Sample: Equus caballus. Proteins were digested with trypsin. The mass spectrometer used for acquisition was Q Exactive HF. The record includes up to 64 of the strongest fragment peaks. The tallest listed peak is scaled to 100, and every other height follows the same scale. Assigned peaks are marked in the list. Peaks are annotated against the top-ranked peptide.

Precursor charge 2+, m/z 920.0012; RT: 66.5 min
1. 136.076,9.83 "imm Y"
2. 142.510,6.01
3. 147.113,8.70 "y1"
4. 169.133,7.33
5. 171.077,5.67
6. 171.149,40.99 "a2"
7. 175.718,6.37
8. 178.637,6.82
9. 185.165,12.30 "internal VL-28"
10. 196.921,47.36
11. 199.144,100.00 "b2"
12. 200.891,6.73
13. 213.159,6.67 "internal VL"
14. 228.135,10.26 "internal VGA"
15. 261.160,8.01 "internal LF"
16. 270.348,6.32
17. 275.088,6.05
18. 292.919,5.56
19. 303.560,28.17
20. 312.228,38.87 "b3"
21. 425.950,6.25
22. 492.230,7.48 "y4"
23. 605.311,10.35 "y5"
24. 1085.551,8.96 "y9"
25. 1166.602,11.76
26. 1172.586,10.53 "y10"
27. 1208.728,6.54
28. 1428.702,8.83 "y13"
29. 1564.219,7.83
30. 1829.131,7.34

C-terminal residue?
Lysine, i.e. K.

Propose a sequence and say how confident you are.
VVLVGAQSGYLFIQ[+0.9840]TDK
Match confidence: highly likely, 95%